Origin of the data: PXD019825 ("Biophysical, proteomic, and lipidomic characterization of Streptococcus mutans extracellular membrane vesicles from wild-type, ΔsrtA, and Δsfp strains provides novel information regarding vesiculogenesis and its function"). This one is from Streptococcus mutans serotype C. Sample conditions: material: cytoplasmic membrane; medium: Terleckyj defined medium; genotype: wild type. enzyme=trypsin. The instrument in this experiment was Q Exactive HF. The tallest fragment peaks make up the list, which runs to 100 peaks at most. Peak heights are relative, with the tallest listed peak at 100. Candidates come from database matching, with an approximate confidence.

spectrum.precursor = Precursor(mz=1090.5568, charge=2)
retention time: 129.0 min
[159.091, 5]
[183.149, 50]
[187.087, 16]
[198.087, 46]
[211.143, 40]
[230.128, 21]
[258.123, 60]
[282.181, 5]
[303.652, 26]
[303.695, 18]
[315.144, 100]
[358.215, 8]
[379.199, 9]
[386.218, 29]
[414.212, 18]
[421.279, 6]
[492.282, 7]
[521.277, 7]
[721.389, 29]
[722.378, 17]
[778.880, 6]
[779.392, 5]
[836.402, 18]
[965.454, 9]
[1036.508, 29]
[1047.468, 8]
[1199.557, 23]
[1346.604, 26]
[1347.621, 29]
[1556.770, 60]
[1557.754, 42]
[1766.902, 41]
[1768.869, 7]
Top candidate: AWGVPLPIFYAEDGTAIMTK, probability 99%
Mass error: -1.5 ppm | Matched intensity: 72% | Backbone bonds with an ion: 12 of 19 | Protein: Isoleucine--tRNA ligase (ileS, Q8DVD3) | Protein positions: 458-477 | Measured neutral mass: 2179.099 Da | Residues the ladder does not order: A1-W2, P5-L6, D13-A16, M18-K20
Annotation:
159.091  W immonium
183.149  PL-CO internal
211.143  PL internal
230.128  a2
258.123  b2
315.144  b3
379.199  y3
386.218  a4
414.212  b4
421.279  PLPI internal
492.282  y4
521.277  PIFY internal
721.389  b7
778.880  y14++
836.402  y8
965.454  y9
1036.508  y10
1199.557  y11
1346.604  y12
1556.770  y14
1766.902  y16